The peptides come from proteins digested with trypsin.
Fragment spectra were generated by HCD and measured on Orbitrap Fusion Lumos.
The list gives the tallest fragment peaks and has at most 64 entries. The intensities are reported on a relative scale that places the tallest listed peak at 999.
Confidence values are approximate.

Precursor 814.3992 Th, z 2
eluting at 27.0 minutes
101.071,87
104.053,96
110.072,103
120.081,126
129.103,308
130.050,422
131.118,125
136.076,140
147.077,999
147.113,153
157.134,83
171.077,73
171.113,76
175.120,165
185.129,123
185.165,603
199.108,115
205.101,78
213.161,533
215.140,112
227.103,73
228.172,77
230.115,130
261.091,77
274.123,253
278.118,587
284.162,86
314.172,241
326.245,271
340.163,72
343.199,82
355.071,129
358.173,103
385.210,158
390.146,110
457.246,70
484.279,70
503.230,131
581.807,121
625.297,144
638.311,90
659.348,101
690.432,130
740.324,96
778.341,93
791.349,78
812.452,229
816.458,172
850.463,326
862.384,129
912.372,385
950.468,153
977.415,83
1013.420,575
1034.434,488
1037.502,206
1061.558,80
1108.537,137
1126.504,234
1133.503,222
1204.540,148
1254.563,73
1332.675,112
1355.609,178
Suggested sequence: IVLVQHC(cam)PNTSTMQ [secure, 99%]
PTMs: carbamidomethylation on C7 | Molecular formula: C68H114N20O22S2 | Precursor mass error: -1.2 ppm | Matched intensity: 39% | Precursor neutral mass: 1626.784 Da | Residues whose order the peaks leave open: I1-V2, V4-H6, P8-N9, S11-T12
Fragment matches:
101.071,87 "imm. Q"
104.053,96 "imm. M"
110.072,103 "imm. H"
120.081,126 "unassigned"
129.103,308 "unassigned"
130.050,422 "y1-NH3"
131.118,125 "unassigned"
136.076,140 "unassigned"
147.077,999 "y1"
147.113,153 "unassigned"
157.134,83 "unassigned"
171.077,73 "unassigned"
171.113,76 "unassigned"
175.120,165 "unassigned"
185.129,123 "unassigned"
185.165,603 "a2"
199.108,115 "unassigned"
205.101,78 "unassigned"
213.161,533 "b2"
215.140,112 "unassigned"
227.103,73 "unassigned"
228.172,77 "unassigned"
230.115,130 "unassigned"
261.091,77 "y2-NH3"
274.123,253 "unassigned"
278.118,587 "y2"
284.162,86 "unassigned"
314.172,241 "unassigned"
326.245,271 "b3"
340.163,72 "unassigned"
343.199,82 "unassigned"
355.071,129 "unassigned"
358.173,103 "unassigned"
385.210,158 "unassigned"
390.146,110 "unassigned"
457.246,70 "unassigned"
484.279,70 "unassigned"
503.230,131 "unassigned"
581.807,121 "b10++"
625.297,144 "unassigned"
638.311,90 "unassigned"
659.348,101 "unassigned"
690.432,130 "b6"
740.324,96 "unassigned"
778.341,93 "y7"
791.349,78 "unassigned"
812.452,229 "unassigned"
816.458,172 "unassigned"
850.463,326 "b7"
862.384,129 "unassigned"
912.372,385 "unassigned"
950.468,153 "unassigned"
977.415,83 "unassigned"
1013.420,575 "unassigned"
1034.434,488 "unassigned"
1037.502,206 "unassigned"
1061.558,80 "b9"
1108.537,137 "unassigned"
1126.504,234 "unassigned"
1133.503,222 "unassigned"
1204.540,148 "unassigned"
1254.563,73 "unassigned"
1332.675,112 "b12-H2O"
1355.609,178 "unassigned"